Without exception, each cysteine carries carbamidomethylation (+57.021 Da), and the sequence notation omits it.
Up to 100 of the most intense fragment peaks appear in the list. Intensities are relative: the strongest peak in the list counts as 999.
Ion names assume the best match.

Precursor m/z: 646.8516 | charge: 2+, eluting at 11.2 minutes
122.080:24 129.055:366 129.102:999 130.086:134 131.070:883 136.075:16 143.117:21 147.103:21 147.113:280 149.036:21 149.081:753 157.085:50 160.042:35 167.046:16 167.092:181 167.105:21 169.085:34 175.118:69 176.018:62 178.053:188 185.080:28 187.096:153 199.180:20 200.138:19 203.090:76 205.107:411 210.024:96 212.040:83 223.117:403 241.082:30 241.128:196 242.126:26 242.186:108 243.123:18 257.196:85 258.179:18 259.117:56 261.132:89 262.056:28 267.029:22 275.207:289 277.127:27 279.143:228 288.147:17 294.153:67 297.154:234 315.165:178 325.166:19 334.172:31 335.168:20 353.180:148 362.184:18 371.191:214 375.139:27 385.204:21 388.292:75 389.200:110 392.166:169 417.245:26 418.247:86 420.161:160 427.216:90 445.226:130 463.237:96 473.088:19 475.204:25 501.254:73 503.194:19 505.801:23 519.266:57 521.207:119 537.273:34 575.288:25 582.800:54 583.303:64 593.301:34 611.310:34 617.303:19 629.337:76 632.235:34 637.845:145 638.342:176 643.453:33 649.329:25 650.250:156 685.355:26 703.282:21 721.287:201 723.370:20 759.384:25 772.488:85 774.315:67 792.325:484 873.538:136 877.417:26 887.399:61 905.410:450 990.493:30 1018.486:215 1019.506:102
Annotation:
| m/z | ion |
|---|---|
| 147.11 | y1 +K |
| 275.21 | y2 +K |
| 388.29 | y3 +L |
| 643.45 | y6 +AAL |
| 772.49 | y7 +E |
| 873.54 | y8 +T |
| 505.80 | y9++ +H |
| 420.16 | b4 |
| 521.21 | b5 +T |
| 650.25 | b6 +E |
| 721.29 | b7 +A |
| 792.33 | b8 +A |
| 905.41 | b9 +L |
| 1018.49 | b10 +L |
| 129.10 | y1-H2O |
| 130.09 | y1-NH3 |
| 257.20 | y2-H2O |
| 258.18 | y2-NH3 |
| 503.19 | b5-H2O |
| 632.24 | b6-H2O |
| 703.28 | b7-H2O |
| 774.32 | b8-H2O |
| 887.40 | b9-H2O |
| 392.17 | a4 |
| 877.42 | a9 |
| 990.49 | a10 |
| 637.85 | precursor-H2O++ |
| 638.34 | precursor-NH3++ |
| 385.20 | internal EAAL |
Interpretation: [Gln->pyro-Glu]-QGNHTEAALLKK [99%]
Mods: cyclisation to pyroglutamate on the N-terminus
Elemental formula: C56H93N17O18
Calculated monoisotopic mass: 1291.6884 Da
Precursor error: +0.2 ppm
Share of listed intensity explained: 40%
Bond coverage: 9 of 11
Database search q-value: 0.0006
Protein: Inositol 1,4,5-trisphosphate-gated calcium channel ITPR2 (Itpr2, Q9Z329)
Protein positions: 80-91
Measured neutral mass: 1291.689 Da

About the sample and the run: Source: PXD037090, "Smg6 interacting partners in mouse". The analysed material came from Mus musculus. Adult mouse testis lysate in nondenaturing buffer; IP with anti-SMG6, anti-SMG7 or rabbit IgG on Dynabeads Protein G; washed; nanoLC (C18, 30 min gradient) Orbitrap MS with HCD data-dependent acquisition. Experimental condition: material: testis lysate; treatment: immunoprecipitation with anti-SMG7. The proteins underwent trypsin digestion. MS/MS on LTQ Orbitrap Elite, fragmentation by HCD.